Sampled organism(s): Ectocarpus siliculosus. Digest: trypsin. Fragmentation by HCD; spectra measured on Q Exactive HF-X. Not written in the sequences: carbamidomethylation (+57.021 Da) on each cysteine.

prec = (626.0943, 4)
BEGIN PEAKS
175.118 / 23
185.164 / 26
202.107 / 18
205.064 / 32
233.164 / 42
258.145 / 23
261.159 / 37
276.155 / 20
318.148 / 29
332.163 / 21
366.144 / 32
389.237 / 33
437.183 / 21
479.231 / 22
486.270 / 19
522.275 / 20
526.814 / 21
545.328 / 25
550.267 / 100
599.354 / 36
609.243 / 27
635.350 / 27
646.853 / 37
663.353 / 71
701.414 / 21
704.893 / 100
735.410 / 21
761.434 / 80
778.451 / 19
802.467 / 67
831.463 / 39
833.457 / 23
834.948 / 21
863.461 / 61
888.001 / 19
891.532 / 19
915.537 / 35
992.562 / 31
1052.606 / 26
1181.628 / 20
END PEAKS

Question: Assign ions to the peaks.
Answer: 276.155 y2, 389.237 y3, 545.328 y5, 701.414 y7, 802.467 y8, 1052.606 y10, 704.893 y13^2+, 761.434 y14^2+, 834.948 y15^2+, 863.461 y16^2+, 332.163 b3, 479.231 b4, 550.267 b5, 663.353 b6, 833.457 b8, 258.145 y2-H2O, 831.463 y16-CH4SO^2+, 486.270 b5-CH4SO, 599.354 b6-CH4SO, 522.275 a5, 205.064 int(GM[+15.9949]), 318.148 int(LGM[+15.9949]), 366.144 int(AM[+15.9949]F), 437.183 int(AM[+15.9949]FA)

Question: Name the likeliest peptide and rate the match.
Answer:
* LAM[+15.9949]FAILGM[+15.9949]IVQEHITGVGVLEK | 99%